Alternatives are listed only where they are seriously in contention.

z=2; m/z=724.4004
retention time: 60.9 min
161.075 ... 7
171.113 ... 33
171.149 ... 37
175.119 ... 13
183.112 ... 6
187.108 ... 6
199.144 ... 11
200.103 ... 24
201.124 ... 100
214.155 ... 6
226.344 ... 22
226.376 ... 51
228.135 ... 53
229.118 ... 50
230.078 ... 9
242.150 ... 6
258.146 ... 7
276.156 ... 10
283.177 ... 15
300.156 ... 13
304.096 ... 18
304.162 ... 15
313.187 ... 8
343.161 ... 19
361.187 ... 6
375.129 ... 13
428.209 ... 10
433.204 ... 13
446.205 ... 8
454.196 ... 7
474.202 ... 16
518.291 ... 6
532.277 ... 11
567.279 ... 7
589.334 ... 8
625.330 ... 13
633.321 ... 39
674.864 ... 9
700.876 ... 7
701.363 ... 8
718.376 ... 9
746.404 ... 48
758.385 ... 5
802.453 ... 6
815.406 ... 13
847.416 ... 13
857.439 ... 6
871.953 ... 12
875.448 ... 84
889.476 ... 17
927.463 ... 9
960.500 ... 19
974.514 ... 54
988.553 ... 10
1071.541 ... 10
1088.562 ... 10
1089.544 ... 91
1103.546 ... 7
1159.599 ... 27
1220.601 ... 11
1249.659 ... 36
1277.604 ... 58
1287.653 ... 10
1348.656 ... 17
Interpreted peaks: 276.156 y2 +EK | 802.453 y6 | 889.476 y7 +S | 988.553 y8 +V | 1249.659 y11 +GGF | 625.330 y11(2+) | 674.864 y12(2+) +V | 199.144 b2 +VV | 313.187 b4 +GG | 258.146 y2-H2O | 171.149 a2
Possible peptides:
- VVGGFVSHYLLEK, 85%
- anything else, 15%
Explained intensity: 13%
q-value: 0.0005
From protein: Unconventional myosin-VI (MYO6, Q9UM54)
Residues: 220-232
Precursor neutral mass: 1446.786 Da
Termini: one end was not made by the enzyme

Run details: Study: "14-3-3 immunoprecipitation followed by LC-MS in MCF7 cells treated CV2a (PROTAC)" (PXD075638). The origin of the sample is Homo sapiens. Experimental condition: strain: MCF7; material: cells; extract: pan-14-3-3 immunoprecipitation. Digestion: trypsin. Acquisition details: instrument Orbitrap Exploris 480, fragmentation HCD.